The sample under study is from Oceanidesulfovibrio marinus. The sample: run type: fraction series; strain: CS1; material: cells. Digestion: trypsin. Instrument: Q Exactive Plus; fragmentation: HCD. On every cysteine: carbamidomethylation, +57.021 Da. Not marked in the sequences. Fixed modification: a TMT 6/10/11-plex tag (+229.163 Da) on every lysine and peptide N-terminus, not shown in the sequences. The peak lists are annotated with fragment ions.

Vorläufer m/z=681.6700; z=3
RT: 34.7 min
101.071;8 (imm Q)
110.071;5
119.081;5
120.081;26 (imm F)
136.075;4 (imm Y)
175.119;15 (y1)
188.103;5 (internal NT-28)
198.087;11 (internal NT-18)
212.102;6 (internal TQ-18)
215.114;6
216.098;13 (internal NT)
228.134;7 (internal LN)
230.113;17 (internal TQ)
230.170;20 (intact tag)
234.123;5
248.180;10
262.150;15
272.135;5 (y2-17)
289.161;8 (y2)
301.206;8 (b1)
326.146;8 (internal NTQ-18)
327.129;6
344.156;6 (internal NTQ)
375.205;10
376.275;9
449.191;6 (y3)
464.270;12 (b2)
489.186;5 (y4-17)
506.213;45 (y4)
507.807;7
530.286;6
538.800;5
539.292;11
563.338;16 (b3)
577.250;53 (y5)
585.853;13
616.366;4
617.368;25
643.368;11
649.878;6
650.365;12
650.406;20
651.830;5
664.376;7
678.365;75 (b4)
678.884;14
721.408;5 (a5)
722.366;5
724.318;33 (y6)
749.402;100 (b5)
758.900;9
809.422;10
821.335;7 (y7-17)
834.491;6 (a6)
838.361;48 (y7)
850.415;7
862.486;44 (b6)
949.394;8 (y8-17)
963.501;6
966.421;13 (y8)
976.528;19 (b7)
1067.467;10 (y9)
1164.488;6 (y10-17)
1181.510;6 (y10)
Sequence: AYVDALNTQNFAGCNR
Match confidence: almost certain
Modifications: only the fixed ones
Calculated monoisotopic mass: 2041.9843 Da
Bonds covered: 15 of 15
Observed mass: 2041.988 Da